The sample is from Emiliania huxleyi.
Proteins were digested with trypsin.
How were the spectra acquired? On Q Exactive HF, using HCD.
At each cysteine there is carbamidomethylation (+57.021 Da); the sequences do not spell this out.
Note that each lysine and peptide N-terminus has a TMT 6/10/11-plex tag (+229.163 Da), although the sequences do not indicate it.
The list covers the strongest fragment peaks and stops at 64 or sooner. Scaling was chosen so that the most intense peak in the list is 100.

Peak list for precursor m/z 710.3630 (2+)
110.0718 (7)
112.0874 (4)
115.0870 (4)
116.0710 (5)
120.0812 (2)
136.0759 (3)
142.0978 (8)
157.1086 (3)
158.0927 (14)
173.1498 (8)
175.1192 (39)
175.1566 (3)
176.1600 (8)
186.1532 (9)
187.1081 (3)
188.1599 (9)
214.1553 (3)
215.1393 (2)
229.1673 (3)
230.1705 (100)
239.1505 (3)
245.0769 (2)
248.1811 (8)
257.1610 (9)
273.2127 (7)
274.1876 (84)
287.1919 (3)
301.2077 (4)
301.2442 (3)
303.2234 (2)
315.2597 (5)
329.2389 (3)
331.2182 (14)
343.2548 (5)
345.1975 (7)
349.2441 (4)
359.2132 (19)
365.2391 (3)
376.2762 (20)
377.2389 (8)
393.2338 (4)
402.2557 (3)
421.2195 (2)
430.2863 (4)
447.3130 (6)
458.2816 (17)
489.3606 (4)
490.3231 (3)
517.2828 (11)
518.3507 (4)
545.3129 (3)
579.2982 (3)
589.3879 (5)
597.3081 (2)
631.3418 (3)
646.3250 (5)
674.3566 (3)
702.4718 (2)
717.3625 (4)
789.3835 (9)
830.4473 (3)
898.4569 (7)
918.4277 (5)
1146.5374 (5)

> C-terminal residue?
Residue: arginine (R).

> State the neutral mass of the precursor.
Multiplying (m/z − 1.00728) by 2 gives a neutral mass of 1418.711 Da.

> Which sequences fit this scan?
EVSEDELDVR
ID confidence: very high, 99%

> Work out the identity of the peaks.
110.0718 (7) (none)
112.0874 (4) (Imm-R-NH3)
115.0870 (4) (none)
116.0710 (5) (none)
120.0812 (2) (none)
136.0759 (3) (none)
142.0978 (8) (none)
157.1086 (3) (y1-H2O)
158.0927 (14) (y1-NH3)
173.1498 (8) (none)
175.1192 (39) (y1)
175.1566 (3) (none)
176.1600 (8) (none)
186.1532 (9) (none)
187.1081 (3) (int(VS))
188.1599 (9) (none)
214.1553 (3) (none)
215.1393 (2) (none)
229.1673 (3) (none)
230.1705 (100) (whole tag)
239.1505 (3) (none)
245.0769 (2) (int(ED))
248.1811 (8) (none)
257.1610 (9) (y2-NH3)
273.2127 (7) (none)
274.1876 (84) (y2)
287.1919 (3) (none)
301.2077 (4) (none)
301.2442 (3) (none)
303.2234 (2) (none)
315.2597 (5) (none)
329.2389 (3) (none)
331.2182 (14) (a1)
343.2548 (5) (none)
345.1975 (7) (none)
349.2441 (4) (none)
359.2132 (19) (b1)
365.2391 (3) (none)
376.2762 (20) (none)
377.2389 (8) (none)
393.2338 (4) (none)
402.2557 (3) (none)
421.2195 (2) (none)
430.2863 (4) (a2)
447.3130 (6) (none)
458.2816 (17) (b2)
489.3606 (4) (none)
490.3231 (3) (none)
517.2828 (11) (none)
518.3507 (4) (none)
545.3129 (3) (b3)
579.2982 (3) (none)
589.3879 (5) (none)
597.3081 (2) (none)
631.3418 (3) (y5)
646.3250 (5) (none)
674.3566 (3) (b4)
702.4718 (2) (none)
717.3625 (4) (none)
789.3835 (9) (b5)
830.4473 (3) (none)
898.4569 (7) (none)
918.4277 (5) (b6)
1146.5374 (5) (b8)

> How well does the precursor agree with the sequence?
The m/z calculates to 710.3619, so the error is +1.6 ppm.